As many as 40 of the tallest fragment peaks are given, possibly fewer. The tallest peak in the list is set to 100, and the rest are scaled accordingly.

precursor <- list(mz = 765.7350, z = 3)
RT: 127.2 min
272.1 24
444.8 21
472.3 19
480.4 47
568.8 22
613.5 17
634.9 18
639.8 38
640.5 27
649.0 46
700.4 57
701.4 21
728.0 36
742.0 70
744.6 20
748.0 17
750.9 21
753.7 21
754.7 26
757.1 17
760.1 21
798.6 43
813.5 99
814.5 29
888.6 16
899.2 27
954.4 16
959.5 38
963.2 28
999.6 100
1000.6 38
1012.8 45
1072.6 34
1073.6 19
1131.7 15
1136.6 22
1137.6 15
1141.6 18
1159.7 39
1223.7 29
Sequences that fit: {"[TMT6plex]-LEC[Carbamidomethyl]QQALSHWLSNQVPR": "almost certain"}
Theoretical neutral mass: 2294.1793 Da; Intensity explained: 80%; Bond coverage: 12 of 16; Source protein: Rho GTPase-activating protein 23 (ARHGAP23, Q9P227); Taxon: Homo sapiens; Precursor neutral mass: 2294.183 Da; Order taken from the database: L1-E2, C3-Q5, P16-R17
Assigned peaks: {"y2": 272.1, "b5(2+)": 444.8, "b2": 472.3, "b6(2+)": 480.4, "y9(2+)": 568.8, "y5": 613.5, "b9-H2O(2+)": 639.8, "b9(2+)": 649.0, "y6": 700.4, "y6 isotope": 701.4, "b10(2+)": 742.0, "b11(2+)": 798.6, "y7": 813.5, "y7 isotope": 814.5, "b5": 888.6, "b13(2+)": 899.2, "b6": 959.5, "b14(2+)": 963.2, "y8": 999.6, "y8 isotope": 1000.6, "b15(2+)": 1012.8, "b7": 1072.6, "b7 isotope": 1073.6, "y9": 1136.6, "y9 isotope": 1137.6, "b8-H2O": 1141.6, "b8": 1159.7, "y10": 1223.7}

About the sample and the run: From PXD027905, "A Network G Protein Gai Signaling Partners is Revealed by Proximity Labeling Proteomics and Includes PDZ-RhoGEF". Species sampled: Homo sapiens. Reduction with DTT, chloroacetamide alkylation, trypsin digestion, C18 desalting, TMT10plex labeling, pooled, high-pH reversed-phase fractionation into 8 fractions; nano-LC C18 50 cm, Orbitrap Fusion, multinotch SPS-MS3 quantitation. Proteolysis: trypsin. Mass spectrometer Orbitrap Fusion, fragmentation CID. MS2 resolution: low (0.5 m/z tolerance).